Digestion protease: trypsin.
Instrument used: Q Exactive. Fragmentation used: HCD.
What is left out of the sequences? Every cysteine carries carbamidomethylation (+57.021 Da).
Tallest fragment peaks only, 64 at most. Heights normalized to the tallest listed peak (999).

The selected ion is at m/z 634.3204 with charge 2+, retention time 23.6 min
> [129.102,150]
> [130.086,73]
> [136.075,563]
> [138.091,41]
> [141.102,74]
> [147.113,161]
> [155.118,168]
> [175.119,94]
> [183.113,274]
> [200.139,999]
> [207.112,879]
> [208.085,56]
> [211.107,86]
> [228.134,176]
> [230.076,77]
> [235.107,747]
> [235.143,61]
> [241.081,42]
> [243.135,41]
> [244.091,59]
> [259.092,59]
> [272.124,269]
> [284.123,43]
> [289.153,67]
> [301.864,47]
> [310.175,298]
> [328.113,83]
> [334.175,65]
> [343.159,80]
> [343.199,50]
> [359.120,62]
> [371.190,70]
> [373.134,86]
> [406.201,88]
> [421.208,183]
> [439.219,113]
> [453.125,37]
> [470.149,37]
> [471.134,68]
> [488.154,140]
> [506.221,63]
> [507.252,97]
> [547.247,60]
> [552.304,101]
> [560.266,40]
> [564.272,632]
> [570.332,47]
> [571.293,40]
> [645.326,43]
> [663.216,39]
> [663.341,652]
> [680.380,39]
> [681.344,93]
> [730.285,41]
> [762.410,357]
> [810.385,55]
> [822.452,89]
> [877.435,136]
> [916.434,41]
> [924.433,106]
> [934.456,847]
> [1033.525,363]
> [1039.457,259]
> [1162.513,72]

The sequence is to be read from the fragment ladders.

The precursor is at m/z 634.3204, its charge is 2+, and its neutral mass is 1266.626 Da.

y ions in order from the C-terminus, measured from water plus a proton (19.018):
y1 175.119: +156.101 = R
y(n) 406.201: +231.082 = possibly A + C(+57.02) (order not shown)
y(n) 507.252: +101.051 = T
y(n) 564.272: +57.020 = G
y(n) 663.341: +99.069 = V
y(n) 762.410: +99.069 = V
y(n) 877.435: +115.025 = D
y(n) 934.456: +57.021 = G
y(n) 1033.525: +99.069 = V
Beyond the last y ion, up to the whole peptide (MH+): 234.11 = possibly A + Y, or F + S, or H + P (order not shown)

b series, N-terminal residue first, counted from a proton (1.007):
b2 235.107: +234.100 = possibly A + Y, or F + S, or H + P (order not shown)
b3 334.175: +99.068 = V
b5 506.221: +172.046 = possibly D + G (order not shown)

Together the steps give <234.100>VGDVVGT<231.082>R, with each open stretch written as its mass.

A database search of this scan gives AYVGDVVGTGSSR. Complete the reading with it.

234.100: AY, 234.100 by calculation
231.082: GSS, 231.086 by calculation
Whole peptide: calculated 1266.620 Da, measured 1266.626.

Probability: 0.99
Peaks accounted for:
ion	m/z
y1 +R	175.12
y4 +GSS	406.20
y5 +T	507.25
y6 +G	564.27
y7 +V	663.34
y8 +V	762.41
y9 +D	877.44
y9^2	439.22
y10 +G	934.46
y11 +V	1033.53
b2 +AY	235.11
b3 +V	334.18
b5 +GD	506.22
y6-NH3	547.25
y7-H2O	645.33
a2	207.11
VGD internal	272.12
VGDV internal	371.19
immonium Y	136.08